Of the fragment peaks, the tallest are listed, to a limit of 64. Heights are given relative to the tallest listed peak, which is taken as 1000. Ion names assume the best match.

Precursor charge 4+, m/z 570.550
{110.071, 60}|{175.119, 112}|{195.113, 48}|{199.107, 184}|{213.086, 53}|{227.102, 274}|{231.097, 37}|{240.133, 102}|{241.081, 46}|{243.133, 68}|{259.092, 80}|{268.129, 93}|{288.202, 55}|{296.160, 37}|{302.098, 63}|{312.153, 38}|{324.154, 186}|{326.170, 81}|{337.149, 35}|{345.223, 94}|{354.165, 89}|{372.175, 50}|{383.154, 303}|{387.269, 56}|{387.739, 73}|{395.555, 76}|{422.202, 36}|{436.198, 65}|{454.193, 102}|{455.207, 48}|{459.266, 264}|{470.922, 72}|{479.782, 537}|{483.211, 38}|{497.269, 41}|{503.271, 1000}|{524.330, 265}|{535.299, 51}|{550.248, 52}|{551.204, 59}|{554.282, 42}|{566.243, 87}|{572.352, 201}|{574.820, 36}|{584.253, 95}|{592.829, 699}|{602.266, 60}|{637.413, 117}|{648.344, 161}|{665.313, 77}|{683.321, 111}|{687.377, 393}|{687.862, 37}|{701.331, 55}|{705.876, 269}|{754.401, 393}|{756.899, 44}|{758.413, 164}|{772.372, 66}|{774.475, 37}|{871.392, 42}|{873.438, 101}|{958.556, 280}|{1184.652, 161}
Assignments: 175.119: y1 | 288.202: y2 | 387.269: y3 | 524.330: y4 | 637.413: y5 | 774.475: y6 | 387.739: y6^2 | 958.556: y8 | 479.782: y8^2 | 1184.652: y10 | 592.829: y10^2 | 395.555: y10^3 | 705.876: y12^2 | 470.922: y12^3 | 754.401: y13^2 | 503.271: y13^3 | 259.092: b2 | 372.175: b3 | 602.266: b5 | 701.331: b6 | 772.372: b7 | 535.299: y9-18^2 | 648.344: y11-18^2 | 241.081: b2-18 | 354.165: b3-18 | 483.211: b4-18 | 584.253: b5-18 | 683.321: b6-18 | 231.097: a2 | 195.113: int(PP) | 199.107: int(PE-28) | 227.102: int(PE) | 243.133: int(EL) | 324.154: int(PPE) | 550.248: int(PPEPE) | 110.071: imm. H
Rank 1: EELETVAPPEPEPSHIHVLR
P(correct): 90%
Mods: none
Theoretical neutral mass: 2278.1594 Da
Intensity explained: 69%
Precursor neutral mass: 2278.171 Da
Residues whose order the peaks leave open: E4-T5, P9-E10, P11-E12, P13-S14

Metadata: The sample was sourced from Homo sapiens. Cleaved with trypsin. Note that fragmentation was by HCD.